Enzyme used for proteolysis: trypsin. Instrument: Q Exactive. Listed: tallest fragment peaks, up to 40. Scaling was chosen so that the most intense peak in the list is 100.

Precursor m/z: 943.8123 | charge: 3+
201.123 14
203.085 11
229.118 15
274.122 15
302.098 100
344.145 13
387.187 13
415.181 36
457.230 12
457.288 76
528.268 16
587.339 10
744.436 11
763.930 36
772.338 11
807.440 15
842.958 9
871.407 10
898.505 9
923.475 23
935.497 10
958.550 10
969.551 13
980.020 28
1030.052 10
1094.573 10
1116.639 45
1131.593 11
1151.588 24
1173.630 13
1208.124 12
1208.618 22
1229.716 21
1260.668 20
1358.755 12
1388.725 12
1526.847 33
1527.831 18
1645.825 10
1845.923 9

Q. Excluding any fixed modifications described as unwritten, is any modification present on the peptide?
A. Nope.

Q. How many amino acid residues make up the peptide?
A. The peptide is 26 residues long.

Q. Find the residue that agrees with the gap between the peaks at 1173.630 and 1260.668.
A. For a gap of 87.038, the match is serine (S), with residue mass 87.032.

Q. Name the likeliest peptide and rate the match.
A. DADLLDEVISLEQQSGFAAEQIPGKR - 0.99

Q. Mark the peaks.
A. 457.29: y4 | 898.51: y8 | 969.55: y9 | 1173.63: y11 | 1260.67: y12 | 1388.73: y13 | 1645.83: y15 | 1845.92: y17 | 923.48: y17++ | 980.02: y18++ | 1151.59: y21++ | 1208.12: y22++ | 302.10: b3 | 415.18: b4 | 528.27: b5 | 772.34: b7 | 871.41: b8 | 387.19: a4 | 201.12: int IS | 229.12: int DL | 344.15: int DEV | 457.23: int DLLD | 1208.62: y22++ 13C

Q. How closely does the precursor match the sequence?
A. The computed m/z is 943.8137; the error is therefore -1.5 ppm.

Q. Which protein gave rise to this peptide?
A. Uncharacterized protein (MXAN_5876, Q1D010), residues 2040 to 2065.

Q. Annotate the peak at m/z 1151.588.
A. You are looking at y21++ at m/z 1151.588, which corresponds to the last 21 residues (DEVISLEQQSGFAAEQIPGKR), charge 2+.